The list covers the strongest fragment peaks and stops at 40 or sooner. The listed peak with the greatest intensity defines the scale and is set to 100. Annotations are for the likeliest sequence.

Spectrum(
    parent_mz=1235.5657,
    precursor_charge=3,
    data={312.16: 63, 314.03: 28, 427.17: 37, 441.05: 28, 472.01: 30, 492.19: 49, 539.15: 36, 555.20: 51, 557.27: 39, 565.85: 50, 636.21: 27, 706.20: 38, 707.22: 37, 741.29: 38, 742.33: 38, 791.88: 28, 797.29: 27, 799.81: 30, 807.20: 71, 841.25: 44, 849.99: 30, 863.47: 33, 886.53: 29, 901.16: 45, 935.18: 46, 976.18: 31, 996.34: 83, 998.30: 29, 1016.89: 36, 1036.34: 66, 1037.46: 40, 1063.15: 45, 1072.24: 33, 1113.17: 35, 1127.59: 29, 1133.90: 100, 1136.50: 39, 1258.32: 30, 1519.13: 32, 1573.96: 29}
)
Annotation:
m/z 807.20: y7
m/z 1036.34: y9
m/z 555.20: b5
m/z 492.19: y4
m/z 935.18: b18^2+ or y8
m/z 1037.46: y9 iso1
m/z 741.29: b7
m/z 706.20: y6
m/z 427.17: b4
m/z 1016.89: y18^2+
m/z 314.03: b3
m/z 636.21: b12^2+
Candidate sequences: {"SPEIQADVDSQTSSEVPVDENLEAQTQTDVESEK": "good, 90%"}
Formula: C151H242N40O68
Calculated mass: 3703.6708 Da
Error: +1.2 ppm
Intensity explained: 32%
Cleavages seen: 10 of 33
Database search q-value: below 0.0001
Source protein: Tetratricopeptide TPR_2 (Tery_3314, Q10ZA6)
Protein positions: 576-609
Taxon: Trichodesmium erythraeum
Precursor neutral mass: 3703.675 Da
Residues the ladder does not order: S1-E3, A6-D7, V8-T12, S13-V16, P17-Q25, T26-Q27, D29-V30, E31-K34

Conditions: The sample was sourced from Trichodesmium erythraeum IMS101. Experimental condition: strain: IMS101. The enzyme used for digestion was trypsin. Which instrument? Orbitrap Fusion. Low-resolution MS/MS; allow 0.5 m/z on fragment masses.